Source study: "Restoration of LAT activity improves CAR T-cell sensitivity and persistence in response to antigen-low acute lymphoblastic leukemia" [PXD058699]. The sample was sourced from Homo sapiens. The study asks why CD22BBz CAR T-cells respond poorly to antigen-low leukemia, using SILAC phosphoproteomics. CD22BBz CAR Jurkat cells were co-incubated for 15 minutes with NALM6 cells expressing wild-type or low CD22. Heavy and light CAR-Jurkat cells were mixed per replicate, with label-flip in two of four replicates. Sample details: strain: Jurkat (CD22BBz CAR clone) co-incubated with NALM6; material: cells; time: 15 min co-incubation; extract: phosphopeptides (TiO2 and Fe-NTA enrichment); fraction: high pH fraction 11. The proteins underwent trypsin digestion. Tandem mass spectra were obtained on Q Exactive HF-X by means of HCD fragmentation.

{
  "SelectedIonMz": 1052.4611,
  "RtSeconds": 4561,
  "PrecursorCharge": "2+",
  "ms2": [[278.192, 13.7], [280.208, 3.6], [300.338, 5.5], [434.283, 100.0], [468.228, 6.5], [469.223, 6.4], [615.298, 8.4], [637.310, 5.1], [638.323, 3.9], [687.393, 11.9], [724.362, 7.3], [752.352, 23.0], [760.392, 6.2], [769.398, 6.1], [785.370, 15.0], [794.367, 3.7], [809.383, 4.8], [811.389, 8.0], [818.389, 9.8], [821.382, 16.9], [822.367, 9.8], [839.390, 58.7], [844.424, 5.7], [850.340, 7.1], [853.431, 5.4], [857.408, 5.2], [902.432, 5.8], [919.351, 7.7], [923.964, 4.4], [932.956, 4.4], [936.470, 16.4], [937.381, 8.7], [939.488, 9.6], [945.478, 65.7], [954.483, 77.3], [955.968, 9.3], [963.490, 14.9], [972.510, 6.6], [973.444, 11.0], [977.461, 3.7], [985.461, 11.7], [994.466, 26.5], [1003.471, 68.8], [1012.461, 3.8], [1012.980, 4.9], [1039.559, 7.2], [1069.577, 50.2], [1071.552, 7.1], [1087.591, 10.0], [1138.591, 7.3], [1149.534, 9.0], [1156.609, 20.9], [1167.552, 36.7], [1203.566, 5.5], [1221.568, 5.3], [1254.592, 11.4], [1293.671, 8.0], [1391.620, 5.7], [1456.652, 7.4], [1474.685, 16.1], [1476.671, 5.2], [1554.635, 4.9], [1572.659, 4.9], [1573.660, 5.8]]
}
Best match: AMVS(ph)PFHSPPSTPSS(ph)PGVR(+6)
Chance of being right: 0.95
Formula: C79[13C]6H134N24O32P2S
Calculated monoisotopic mass: 2102.8993 Da
Share of listed intensity explained: 56%
Backbone bonds with an ion: 8 of 18
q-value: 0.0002
Measured neutral mass: 2102.908 Da
Stretches of unproven order: A1-S4, P5-F6, S11-T12, P13-S15, P16-G17, V18-R19
Peaks accounted for: y(2) at 280.208 | y(4) at 434.283 | y(7) at 785.370 | y(9) at 973.444 | y(11) at 1167.552 | y(12) at 1254.592 | y(13) at 1391.620 | y(15) 2+ at 818.389 | b(7) at 850.340 | b(8) at 937.381 | y(7)-H3PO4 at 687.393 | y(10)-H3PO4 at 972.510 | y(11)-H3PO4 at 1069.577 | y(11)-H2O at 1149.534 | y(12)-H3PO4 at 1156.609 | y(13)-H3PO4 at 1293.671 | y(15)-H3PO4 2+ at 769.398 | y(15)-H2O 2+ at 809.383 | y(17)-H3PO4 2+ at 902.432 | b(5)-H3PO4 at 468.228 | b(6)-H3PO4 at 615.298 | b(7)-H3PO4 at 752.352 | b(8)-H3PO4 at 839.390 | b(8)-H2O at 919.351 | b(12)-H3PO4 at 1221.568 | b(15)-H3PO4 at 1572.659 | precursor-H3PO4 2+ at 1003.471 | internal-PFHS at 469.223 | b(15)-H3PO4 isotope at 1573.660